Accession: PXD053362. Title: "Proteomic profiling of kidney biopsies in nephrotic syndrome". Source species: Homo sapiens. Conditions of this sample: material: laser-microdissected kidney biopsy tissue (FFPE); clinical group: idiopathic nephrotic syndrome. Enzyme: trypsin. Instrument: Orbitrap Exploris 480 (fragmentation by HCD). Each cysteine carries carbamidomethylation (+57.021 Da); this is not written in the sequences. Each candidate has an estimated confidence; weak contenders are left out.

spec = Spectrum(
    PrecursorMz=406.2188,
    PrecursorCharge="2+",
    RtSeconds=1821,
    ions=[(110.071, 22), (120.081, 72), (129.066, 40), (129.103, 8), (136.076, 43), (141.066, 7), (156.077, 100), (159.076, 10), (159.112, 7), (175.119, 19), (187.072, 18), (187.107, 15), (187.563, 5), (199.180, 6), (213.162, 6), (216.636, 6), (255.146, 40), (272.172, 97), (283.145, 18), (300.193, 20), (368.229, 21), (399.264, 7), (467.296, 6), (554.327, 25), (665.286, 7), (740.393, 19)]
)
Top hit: AGESVLVH (high)
Modified residues: none
Monoisotopic mass: 810.4236 Da
Bond coverage: 7 of 7
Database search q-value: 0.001
Protein match: Quinone oxidoreductase (CRYZ, Q08257)
Residues: 148-155
Precursor neutral mass: 810.423 Da
Fragment annotation: Imm-H = 110.071, b2 = 129.066, y1 = 156.077, int(GE-CO) = 159.076, int(SV-CO) = 159.112, int(GE) = 187.072, int(SV) = 187.107, y2 = 255.146, int(SVL) = 300.193, y3 = 368.229, y4 = 467.296, y5 = 554.327, y7 = 740.393